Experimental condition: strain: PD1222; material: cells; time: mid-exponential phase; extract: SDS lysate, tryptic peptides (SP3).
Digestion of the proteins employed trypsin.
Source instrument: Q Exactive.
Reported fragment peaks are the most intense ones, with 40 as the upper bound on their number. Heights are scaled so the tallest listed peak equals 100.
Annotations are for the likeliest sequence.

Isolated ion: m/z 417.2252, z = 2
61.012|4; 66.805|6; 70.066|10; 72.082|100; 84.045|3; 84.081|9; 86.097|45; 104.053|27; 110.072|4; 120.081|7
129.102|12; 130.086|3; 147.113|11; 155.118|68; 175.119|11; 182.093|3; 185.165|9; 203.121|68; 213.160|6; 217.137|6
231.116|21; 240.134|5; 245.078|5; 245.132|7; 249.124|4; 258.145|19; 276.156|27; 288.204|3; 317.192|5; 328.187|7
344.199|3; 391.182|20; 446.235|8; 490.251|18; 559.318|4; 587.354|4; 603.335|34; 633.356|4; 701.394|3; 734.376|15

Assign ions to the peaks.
{"147.113": "y_1 +K", "276.156": "y_2 +E", "391.182": "y_3 +D", "490.251": "y_4 +V", "603.335": "y_5 +I", "734.376": "y_6 +M", "231.116": "b_2 +VM", "344.199": "b_3 +I", "129.102": "y_1-H2O", "130.086": "y_1-NH3", "258.145": "y_2-H2O", "203.121": "a_2", "185.165": "IV-CO internal", "213.160": "IV internal", "217.137": "MI-CO internal", "245.078": "DE internal", "245.132": "MI internal", "328.187": "IVD internal", "72.082": "imm. V", "84.045": "imm. E-H2O", "84.081": "imm. K-NH3", "86.097": "imm. L/I", "104.053": "imm. M"}

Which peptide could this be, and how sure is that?
VMIVDEK 99%

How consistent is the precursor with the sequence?
m/z calculated: 417.2255. Resulting error: -0.7 ppm.

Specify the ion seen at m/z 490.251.
The ion y_4 accounts for m/z 490.251: the last 4 residues (VDEK), charge 1+.